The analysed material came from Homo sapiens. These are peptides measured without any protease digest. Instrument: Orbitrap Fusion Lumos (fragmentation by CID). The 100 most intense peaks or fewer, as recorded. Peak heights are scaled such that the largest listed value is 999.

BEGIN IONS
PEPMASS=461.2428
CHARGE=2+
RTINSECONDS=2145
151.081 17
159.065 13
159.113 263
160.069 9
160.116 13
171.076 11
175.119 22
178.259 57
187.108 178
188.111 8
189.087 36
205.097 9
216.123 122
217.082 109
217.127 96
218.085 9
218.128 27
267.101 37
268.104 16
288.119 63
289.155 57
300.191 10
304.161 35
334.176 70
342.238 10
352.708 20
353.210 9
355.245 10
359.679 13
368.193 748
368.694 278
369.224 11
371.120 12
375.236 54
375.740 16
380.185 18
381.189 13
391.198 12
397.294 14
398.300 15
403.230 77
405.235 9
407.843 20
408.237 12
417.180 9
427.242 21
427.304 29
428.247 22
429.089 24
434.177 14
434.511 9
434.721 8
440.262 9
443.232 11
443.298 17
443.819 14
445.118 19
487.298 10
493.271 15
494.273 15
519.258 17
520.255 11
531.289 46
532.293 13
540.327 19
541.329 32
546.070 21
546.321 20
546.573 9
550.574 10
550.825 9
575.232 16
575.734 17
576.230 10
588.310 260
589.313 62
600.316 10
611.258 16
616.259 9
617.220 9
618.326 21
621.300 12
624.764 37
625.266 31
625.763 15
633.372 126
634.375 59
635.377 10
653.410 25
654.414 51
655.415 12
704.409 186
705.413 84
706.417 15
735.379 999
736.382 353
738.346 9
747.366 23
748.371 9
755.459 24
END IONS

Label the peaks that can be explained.
175.12 y1 | 304.16 y2 | 403.23 y3 | 531.29 y4 | 588.31 y5 | 735.38 y6 | 368.19 y6++ | 187.11 b2 | 334.18 b3 | 391.20 b4 | 519.26 b5 | 618.33 b6 | 747.37 b7 | 359.68 y6-NH3++ | 600.32 b6-H2O | 159.11 a2 | 205.10 internal FG | 160.12 a2 M+1 | 188.11 b2 M+1 | 368.69 y6++ M+1 | 532.29 y4 M+1 | 589.31 y5 M+1 | 736.38 y6 M+1 | 748.37 b7 M+1

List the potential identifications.
SVFGQVER
Confidence in the match: 0.99
Lower-ranked matches: nothing close

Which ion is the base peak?
Peak at m/z 735.379, assigned y6: the last 6 residues (FGQVER), charge 1+.

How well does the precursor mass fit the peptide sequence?
With a calculated m/z of 461.2431, the error comes to -0.6 ppm.